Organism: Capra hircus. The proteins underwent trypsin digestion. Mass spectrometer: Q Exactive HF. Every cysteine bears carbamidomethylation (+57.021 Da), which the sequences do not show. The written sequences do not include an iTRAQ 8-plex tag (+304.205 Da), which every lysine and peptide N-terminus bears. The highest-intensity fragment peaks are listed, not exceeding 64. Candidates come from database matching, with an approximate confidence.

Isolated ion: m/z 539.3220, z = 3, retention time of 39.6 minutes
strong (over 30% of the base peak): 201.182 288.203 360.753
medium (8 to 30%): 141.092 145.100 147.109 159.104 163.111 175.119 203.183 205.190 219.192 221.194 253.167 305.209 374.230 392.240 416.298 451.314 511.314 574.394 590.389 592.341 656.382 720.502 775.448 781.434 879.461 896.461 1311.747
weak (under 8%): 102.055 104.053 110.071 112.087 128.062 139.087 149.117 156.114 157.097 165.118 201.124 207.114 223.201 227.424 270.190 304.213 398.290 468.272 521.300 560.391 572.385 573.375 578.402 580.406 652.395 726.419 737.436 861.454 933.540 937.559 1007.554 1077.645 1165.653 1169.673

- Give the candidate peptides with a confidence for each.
  1) SFLEDIRK - 99%

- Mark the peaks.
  [(102.055, "Imm-E"), (112.087, "Imm-R-17"), (304.213, "y2(2+)"), (305.209, "whole tag"), (360.753, "y3(2+)"), (392.240, "b1"), (451.314, "y1"), (511.314, "a2"), (521.300, "b2-18"), (590.389, "y2-17"), (652.395, "b3"), (720.502, "y3"), (781.434, "b4"), (896.461, "b5"), (1077.645, "y6"), (1165.653, "b7")]

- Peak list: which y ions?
  y1, y2, y3 and y6.